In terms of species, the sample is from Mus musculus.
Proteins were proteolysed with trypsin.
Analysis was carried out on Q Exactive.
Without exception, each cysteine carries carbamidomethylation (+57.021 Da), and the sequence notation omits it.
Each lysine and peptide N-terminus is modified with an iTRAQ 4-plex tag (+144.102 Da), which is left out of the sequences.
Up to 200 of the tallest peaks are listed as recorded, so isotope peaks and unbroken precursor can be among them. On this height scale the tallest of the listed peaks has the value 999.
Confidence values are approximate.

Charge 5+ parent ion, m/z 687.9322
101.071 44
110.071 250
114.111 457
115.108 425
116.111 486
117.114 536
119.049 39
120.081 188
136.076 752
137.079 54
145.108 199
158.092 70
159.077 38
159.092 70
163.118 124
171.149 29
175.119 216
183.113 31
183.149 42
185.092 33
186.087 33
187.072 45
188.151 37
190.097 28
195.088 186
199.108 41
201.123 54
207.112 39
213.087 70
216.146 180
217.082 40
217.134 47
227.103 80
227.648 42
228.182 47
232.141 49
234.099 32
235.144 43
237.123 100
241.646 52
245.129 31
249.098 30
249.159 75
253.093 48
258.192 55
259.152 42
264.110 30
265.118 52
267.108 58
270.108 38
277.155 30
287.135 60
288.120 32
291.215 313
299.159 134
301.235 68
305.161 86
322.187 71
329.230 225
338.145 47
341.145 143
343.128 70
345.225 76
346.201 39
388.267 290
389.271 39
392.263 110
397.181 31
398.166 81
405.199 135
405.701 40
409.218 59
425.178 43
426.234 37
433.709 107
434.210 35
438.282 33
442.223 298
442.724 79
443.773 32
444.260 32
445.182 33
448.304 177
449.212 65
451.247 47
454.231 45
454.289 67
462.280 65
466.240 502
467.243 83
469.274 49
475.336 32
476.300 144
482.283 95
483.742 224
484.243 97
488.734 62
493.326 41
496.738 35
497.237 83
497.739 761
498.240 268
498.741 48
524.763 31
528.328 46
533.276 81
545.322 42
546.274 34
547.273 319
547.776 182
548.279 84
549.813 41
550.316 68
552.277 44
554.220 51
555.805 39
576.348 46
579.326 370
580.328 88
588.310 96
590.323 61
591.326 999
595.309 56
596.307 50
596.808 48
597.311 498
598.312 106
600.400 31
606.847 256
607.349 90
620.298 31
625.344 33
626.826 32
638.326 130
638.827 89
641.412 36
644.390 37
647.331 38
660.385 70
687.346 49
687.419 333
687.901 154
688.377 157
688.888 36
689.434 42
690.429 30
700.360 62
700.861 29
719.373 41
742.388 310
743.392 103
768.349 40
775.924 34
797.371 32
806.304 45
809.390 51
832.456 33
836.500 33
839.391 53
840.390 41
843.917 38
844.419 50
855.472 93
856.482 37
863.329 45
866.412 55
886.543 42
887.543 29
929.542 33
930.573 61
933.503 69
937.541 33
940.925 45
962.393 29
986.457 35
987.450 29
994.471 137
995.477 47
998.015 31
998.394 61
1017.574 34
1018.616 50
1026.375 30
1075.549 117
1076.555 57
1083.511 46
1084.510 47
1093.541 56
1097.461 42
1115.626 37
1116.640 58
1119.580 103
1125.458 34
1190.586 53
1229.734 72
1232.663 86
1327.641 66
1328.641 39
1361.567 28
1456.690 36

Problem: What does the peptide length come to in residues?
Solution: The peptide has 29 residues.

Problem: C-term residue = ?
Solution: Arginine (R).

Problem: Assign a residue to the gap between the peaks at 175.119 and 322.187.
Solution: Gap of 147.068 observed, consistent with residue mass 147.068 for phenylalanine (F).

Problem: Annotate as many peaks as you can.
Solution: 175.119 (y1 +R), 322.187 (y2 +F), 409.218 (y3 +S), 466.240 (y4 +G), 579.326 (y5 +L), 742.388 (y6 +Y), 855.472 (y7 +L), 1075.549 (y9 +GY), 1190.586 (y10 +D), 1327.641 (y11 +H), 797.371 (y13++ +HE), 940.925 (y16++ +SEA), 232.141 (b1 +S), 345.225 (b2 +L), 482.283 (b3 +H), 241.646 (b3++), 597.311 (b4 +D), 299.159 (b4++), 809.390 (b6 +PD), 405.199 (b6++), 866.412 (b7 +G), 433.709 (b7++), 994.471 (b8 +Q), 497.739 (b8++), 1093.541 (b9 +V), 547.273 (b9++), 647.331 (b11++ +VT), 158.092 (y1-NH3), 305.161 (y2-NH3), 449.212 (y4-NH3), 488.734 (b8-H2O++), 638.326 (b11-H2O++), 454.289 (a3), 183.113 (internal VT-H2O), 185.092 (internal DP-CO), 186.087 (internal GQ), 201.123 (internal VT), 213.087 (internal DP), 217.082 (internal SE), 237.123 (internal TY-CO), 249.098 (internal HE-H2O), 249.159 (internal YL-CO), 253.093 (internal HD), 265.118 (internal TY), 267.108 (internal HE), 270.108 (internal PDG), 277.155 (internal YL), 288.120 (internal SEA), 338.145 (internal EAH), 398.166 (internal PDGQ), 425.178 (internal SEAH), 497.237 (internal GYLY), 596.307 (internal PDGQVV), 101.071 (immonium Q), 110.071 (immonium H), 120.081 (immonium F), 136.076 (immonium Y), 145.108 (cleaved tag), 114.111 (tag reporter), 115.108 (tag reporter), 116.111 (tag reporter), 117.114 (tag reporter), 137.079 (immonium Y iso1), 405.701 (b6++ iso1), 434.210 (b7++ iso1), 467.243 (y4 iso1), 498.240 (b8++ iso1), 498.741 (b8++ iso2), 547.776 (b9++ iso1), 548.279 (b9++ iso2), 580.328 (y5 iso1), 598.312 (b4 iso1), 638.827 (b11-H2O++ iso1), 743.392 (y6 iso1), 856.482 (y7 iso1), 995.477 (b8 iso1), 1076.555 (y9 iso1), 1328.641 (y11 iso1)

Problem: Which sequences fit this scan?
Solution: SLHDPDGQVVTYVSEAHEHDGYLYLGSFR
Reliability: high, 99%

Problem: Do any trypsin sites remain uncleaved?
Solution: Zero.